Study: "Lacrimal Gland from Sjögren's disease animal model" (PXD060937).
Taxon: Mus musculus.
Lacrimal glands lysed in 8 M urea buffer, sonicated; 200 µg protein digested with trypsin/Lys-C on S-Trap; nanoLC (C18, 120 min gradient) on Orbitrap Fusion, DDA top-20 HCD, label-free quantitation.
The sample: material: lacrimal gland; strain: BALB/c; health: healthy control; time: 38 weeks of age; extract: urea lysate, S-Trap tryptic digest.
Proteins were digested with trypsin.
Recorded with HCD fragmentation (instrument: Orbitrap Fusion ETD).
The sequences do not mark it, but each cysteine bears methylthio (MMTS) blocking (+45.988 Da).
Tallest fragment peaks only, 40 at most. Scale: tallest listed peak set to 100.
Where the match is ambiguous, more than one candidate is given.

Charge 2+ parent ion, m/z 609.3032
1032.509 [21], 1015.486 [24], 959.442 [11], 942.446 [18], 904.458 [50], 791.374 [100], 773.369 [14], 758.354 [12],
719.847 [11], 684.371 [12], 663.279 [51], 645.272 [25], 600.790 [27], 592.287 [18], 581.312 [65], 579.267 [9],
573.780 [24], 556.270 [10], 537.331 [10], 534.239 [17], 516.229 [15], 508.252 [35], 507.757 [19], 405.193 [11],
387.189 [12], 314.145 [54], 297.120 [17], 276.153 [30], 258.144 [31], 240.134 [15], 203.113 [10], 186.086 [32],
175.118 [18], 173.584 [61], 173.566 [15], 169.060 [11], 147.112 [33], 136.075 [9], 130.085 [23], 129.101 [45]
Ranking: {"ANQIKEEEEK": "99%"}
PTMs: none
Theoretical neutral mass: 1216.5935 Da
Precursor mass error: -1.4 ppm
Matched intensity: 73%
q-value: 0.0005
Protein match: SEC23-interacting protein (Sec23ip, Q6NZC7)
Residues: 904-913
Taxon: Mus musculus
Neutral mass: 1216.592 Da
Specificity: one end was not made by the enzyme
Identified fragments:
129.10 y(1)-H2O
130.09 y(1)-NH3
147.11 y(1)
169.06 b(2)-NH3
186.09 b(2)
258.14 y(2)-H2O
276.15 y(2)
297.12 b(3)-NH3
314.15 b(3)
387.19 y(3)-H2O
405.19 y(3)
507.76 y(8)-H2O²⁺
508.25 y(8)-NH3²⁺
516.23 y(4)-H2O
534.24 y(4)
573.78 y(9)²⁺
600.79 prec-NH3²⁺
645.27 y(5)-H2O
663.28 y(5)
684.37 b(6)
773.37 y(6)-H2O
791.37 y(6)
904.46 y(7)
942.45 b(8)
1015.49 y(8)-NH3
1032.51 y(8)